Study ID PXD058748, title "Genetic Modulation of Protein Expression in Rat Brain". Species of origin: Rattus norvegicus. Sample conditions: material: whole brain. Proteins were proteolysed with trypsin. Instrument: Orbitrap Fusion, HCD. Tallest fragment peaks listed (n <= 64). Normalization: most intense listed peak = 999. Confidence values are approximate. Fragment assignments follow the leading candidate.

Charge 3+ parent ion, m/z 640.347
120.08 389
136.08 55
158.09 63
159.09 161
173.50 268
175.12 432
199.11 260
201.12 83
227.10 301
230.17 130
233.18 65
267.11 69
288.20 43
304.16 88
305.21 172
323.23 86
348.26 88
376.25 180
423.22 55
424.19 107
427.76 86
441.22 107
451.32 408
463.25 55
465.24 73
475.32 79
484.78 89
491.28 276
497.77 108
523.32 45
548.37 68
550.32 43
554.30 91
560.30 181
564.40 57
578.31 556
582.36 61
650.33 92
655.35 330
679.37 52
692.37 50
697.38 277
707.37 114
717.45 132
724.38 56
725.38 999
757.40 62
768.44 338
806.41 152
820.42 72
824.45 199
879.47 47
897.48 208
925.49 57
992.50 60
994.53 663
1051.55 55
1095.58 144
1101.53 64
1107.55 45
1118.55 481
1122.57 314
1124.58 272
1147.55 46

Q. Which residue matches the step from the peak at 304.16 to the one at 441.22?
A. Observed 137.06, residue mass 137.06, matched to histidine (H).

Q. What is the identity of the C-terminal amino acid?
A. It is arginine (R).

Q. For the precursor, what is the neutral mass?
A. Neutral mass = 3 × (m/z − 1.00728) = 1918.019 Da.

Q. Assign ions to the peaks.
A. 175.12 (y1), 304.16 (y2), 441.22 (y3), 554.30 (y4), 655.35 (y5), 768.44 (y6), 897.48 (y7), 994.53 (y8), 497.77 (y8^2+), 1095.58 (y9), 376.25 (b1), 491.28 (b2), 578.31 (b3), 725.38 (b4), 824.45 (b5), 925.49 (b6), 158.09 (y1-NH3), 424.19 (y3-NH3), 879.47 (y7-H2O), 560.30 (b3-H2O), 707.37 (b4-H2O), 348.26 (a1), 550.32 (a3), 697.38 (a4), 199.11 (internal-TP), 201.12 (internal-VT), 227.10 (internal-PE), 267.11 (internal-HE), 120.08 (F immonium), 305.21 (cleaved tag)

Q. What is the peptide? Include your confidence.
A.
1. [+304.2071]-ADSFVTPEITLHER, 99%

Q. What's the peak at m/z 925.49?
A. Ion: b6. m/z: 925.49. Corresponds to the first 6 residues (ADSFVT), charge 1+.

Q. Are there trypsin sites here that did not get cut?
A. None.

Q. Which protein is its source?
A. BCLAF1 and THRAP3 family member 3 (Bclaf3, B2GUW9), residues 486 to 499.

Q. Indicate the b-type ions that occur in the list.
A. b1, b2, b3, b4, b5 and b6.